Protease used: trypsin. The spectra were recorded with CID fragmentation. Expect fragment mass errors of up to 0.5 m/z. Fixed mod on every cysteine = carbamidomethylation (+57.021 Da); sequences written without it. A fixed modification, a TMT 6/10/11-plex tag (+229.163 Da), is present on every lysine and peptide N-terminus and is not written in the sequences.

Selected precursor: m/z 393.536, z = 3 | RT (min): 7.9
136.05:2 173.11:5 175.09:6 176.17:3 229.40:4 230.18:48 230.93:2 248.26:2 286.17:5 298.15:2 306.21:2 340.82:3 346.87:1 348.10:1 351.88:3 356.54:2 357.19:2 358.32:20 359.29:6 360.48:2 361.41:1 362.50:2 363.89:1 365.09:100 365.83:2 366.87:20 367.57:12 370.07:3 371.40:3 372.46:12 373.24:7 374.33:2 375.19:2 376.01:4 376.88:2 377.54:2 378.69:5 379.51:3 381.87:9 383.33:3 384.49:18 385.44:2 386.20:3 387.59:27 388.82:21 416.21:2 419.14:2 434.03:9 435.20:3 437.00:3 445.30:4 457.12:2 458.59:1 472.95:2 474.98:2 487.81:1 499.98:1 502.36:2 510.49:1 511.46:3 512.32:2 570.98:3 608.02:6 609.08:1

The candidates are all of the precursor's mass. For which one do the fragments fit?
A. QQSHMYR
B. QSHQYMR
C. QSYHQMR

C, that is, QSYHQMR.

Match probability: 0.99
Assignments: y1 (175.09) | y4++ (286.17) | y2 (306.21) | b1 (358.32) | b1 isotope (359.29) | y5++ (367.57) | precursor-H2O+++ (387.59) | y3 (434.03) | y3 isotope (435.20) | b2 (445.30)